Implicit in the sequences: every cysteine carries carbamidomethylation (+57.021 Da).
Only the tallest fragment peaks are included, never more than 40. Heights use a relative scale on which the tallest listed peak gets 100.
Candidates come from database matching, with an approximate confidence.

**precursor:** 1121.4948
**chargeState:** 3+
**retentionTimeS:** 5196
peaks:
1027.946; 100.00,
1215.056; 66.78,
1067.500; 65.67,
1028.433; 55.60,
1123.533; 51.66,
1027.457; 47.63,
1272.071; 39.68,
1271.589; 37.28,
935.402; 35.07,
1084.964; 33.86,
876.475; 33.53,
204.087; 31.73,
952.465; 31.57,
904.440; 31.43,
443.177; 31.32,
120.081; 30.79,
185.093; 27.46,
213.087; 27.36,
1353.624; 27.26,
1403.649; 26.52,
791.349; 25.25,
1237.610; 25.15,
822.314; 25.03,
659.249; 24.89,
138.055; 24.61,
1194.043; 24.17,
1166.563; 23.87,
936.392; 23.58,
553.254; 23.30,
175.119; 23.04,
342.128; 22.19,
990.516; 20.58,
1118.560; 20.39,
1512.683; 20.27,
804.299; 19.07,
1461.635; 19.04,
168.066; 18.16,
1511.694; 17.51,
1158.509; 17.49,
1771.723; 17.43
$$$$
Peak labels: y1 175.119 | y6 791.349 | y7 904.440 | y8 1067.500 | y9 1166.563 | y10 1237.610 | y16^2 1027.457 | b2 213.087 | b3 342.128 | b4 443.177 | b6 659.249 | b7 822.314 | b8 935.402 | b7-H2O 804.299 | a2 185.093 | F immonium 120.081
Matches:
- DPETDTYILFNPWCEEDAVYLDDEKER, probability 99%
Molecular formula: C148H212N34O54S; Calculated monoisotopic mass: 3361.4609 Da; Observed mass: 3361.463 Da; Order taken from the database: D1-P2, D5-T6, L9-N11, P12-D17, D22-E26

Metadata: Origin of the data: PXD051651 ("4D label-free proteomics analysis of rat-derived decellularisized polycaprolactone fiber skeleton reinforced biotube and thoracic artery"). organism=Rattus norvegicus. Sample details: material: decellularized polycaprolactone fiber reinforced biotube. Proteolysis was carried out with trypsin. The peptide ions were fragmented by HCD; the mass spectrometer was Orbitrap Fusion.